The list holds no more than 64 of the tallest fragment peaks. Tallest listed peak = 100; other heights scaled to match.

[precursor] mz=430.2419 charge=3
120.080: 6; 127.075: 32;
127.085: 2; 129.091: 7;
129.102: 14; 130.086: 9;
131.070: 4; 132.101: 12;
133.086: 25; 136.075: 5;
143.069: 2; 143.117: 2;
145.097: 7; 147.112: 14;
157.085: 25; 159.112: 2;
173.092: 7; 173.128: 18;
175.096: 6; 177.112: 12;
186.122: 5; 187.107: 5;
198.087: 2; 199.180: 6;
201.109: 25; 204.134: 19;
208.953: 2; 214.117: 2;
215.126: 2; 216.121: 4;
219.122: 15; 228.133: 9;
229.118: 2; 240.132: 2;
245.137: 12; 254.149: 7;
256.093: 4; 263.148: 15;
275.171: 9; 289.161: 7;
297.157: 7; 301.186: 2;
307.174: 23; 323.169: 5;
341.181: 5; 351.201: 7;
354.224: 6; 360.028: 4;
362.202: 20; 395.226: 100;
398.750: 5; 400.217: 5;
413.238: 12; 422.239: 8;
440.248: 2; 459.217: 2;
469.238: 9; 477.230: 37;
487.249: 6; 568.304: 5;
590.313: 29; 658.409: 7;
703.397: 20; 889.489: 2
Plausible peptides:
#1 ATVQSVLLDSAGK, 0.99
Modified residues: none | Elemental formula: C55H97N15O20 | Monoisotopic mass: 1287.7034 Da | Precursor error: +0.3 ppm | Matched intensity: 33% | Protein match: All-trans-retinol 13,14-reductase (RETSAT, Q6NUM9) | Species: Homo sapiens
Fragment ions: 477.23 y(5), 590.31 y(6), 362.20 y(4), 703.40 y(7), 204.13 y(2), 129.10 y(1)-H2O, 147.11 y(1), 469.24 b(5)-H2O, 275.17 y(3), 130.09 y(1)-NH3, 173.09 b(2), 254.15 b(3)-H2O, 145.10 a(2), 487.25 b(5), 400.22 b(4), 187.11 y(2)-NH3, 568.30 b(6)-H2O, 186.12 y(2)-H2O, 459.22 y(5)-H2O, 889.49 y(9)

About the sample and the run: The biological material was derived from Homo sapiens. Sample conditions: material: colorectal tissue, microdissected cells (FFPE); clinical group: normal mucosa. Proteolysis: trypsin. Peptides were fragmented with HCD.